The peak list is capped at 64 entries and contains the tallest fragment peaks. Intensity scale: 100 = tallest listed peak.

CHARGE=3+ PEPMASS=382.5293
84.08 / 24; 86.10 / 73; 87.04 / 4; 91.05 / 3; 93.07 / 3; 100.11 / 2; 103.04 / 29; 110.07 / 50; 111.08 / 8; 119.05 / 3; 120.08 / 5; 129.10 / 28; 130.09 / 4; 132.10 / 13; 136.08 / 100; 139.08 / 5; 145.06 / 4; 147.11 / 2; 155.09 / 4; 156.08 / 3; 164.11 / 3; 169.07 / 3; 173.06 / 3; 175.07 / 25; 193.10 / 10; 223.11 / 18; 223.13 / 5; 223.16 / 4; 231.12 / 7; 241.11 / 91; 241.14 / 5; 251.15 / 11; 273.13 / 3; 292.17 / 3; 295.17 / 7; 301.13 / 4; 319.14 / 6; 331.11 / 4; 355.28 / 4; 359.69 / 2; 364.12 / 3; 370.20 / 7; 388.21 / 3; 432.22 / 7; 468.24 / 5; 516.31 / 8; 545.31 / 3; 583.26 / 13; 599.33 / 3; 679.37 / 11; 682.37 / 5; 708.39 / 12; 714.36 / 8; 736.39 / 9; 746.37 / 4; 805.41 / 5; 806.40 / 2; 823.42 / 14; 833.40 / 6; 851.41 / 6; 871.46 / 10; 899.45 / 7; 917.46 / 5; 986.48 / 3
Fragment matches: 132.10 -> y1, 295.17 -> y2, 432.22 -> y3, 545.31 -> y4, 682.37 -> y5, 173.06 -> b2, 714.36 -> b6, 851.41 -> b7, 583.26 -> b5-H2O, 833.40 -> b7-H2O, 145.06 -> a2, 823.42 -> a7, 388.21 -> internal-HIH, 516.31 -> internal-KHIH, 84.08 -> Imm-K-NH3, 86.10 -> Imm-L/I, 110.07 -> Imm-H, 136.08 -> Imm-Y
Top candidate: DGYKHIHYI 99%
Modified residues: none; Formula: C54H76N14O14; Backbone bonds with an ion: 6 of 8; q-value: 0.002; Protein match: Prolyl endopeptidase FAP (FAP, Q12884); Position in protein: 372-380; Protein's organism: Homo sapiens

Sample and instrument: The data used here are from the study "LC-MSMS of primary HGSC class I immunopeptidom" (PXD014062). This sample is of Homo sapiens origin. Sample conditions: material: ovarian tumor tissue; clinical group: high-grade serous ovarian carcinoma; extract: MHC class I immunoprecipitated peptides (W6/32). Digestion enzyme: none used. Spectra from Q Exactive HF.